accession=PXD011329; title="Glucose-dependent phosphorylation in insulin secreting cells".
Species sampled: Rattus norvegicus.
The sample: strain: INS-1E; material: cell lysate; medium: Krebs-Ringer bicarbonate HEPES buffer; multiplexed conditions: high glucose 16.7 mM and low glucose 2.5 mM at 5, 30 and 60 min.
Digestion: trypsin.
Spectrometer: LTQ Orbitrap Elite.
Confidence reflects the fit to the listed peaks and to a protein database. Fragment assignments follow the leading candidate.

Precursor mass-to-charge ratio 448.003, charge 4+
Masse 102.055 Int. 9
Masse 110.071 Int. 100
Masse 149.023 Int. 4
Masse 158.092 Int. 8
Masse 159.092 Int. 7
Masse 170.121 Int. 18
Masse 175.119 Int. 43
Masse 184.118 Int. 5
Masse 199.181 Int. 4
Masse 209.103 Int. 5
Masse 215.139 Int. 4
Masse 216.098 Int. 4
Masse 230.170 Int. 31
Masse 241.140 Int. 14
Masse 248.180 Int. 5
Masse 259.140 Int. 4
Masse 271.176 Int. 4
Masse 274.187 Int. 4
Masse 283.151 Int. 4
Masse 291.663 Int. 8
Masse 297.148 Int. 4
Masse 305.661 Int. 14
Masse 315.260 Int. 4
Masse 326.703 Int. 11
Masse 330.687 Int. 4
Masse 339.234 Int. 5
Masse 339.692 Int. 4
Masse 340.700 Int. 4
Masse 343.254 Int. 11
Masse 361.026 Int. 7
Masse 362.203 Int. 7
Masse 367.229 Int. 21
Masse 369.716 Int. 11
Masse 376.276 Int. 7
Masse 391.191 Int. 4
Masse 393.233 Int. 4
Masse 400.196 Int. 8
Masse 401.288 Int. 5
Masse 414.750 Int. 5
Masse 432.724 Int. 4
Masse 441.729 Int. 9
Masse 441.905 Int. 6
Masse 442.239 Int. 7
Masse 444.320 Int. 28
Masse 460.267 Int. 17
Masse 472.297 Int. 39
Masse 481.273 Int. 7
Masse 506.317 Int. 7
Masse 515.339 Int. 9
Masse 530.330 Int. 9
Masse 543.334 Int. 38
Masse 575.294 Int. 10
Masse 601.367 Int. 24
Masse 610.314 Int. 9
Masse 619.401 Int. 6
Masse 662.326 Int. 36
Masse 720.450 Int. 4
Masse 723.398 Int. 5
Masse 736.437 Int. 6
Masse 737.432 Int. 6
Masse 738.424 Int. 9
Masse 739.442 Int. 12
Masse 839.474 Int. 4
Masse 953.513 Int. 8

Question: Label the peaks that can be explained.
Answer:
  175.119 y1
  401.288 y3
  530.330 y4
  601.367 y5
  738.424 y6
  369.716 y6^2
  839.474 y7
  953.513 y8
  367.229 b1
  184.118 b1^2
  481.273 b2
  241.140 b2^2
  610.314 b3
  305.661 b3^2
  723.398 b4
  362.203 b4^2
  158.092 y1-NH3
  271.176 y2-NH3
  297.148 b3-NH3^2
  339.234 a1
  209.103 HA internal
  216.098 NT internal
  102.055 E immonium
  110.071 H immonium
  230.170 whole tag

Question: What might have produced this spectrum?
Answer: (+229.16)-HNELINTHAELLR
Match probability: 0.99

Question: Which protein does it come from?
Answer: Huntingtin-interacting protein 1-related protein (Hip1r, Q99PW9), residues 467 to 479 (other genes whose proteins hold it: 1).

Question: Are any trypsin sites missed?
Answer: Zero.

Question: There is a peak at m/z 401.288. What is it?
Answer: The peak at m/z 401.288 is assigned to y3, which represents the last 3 residues (LLR), charge 1+.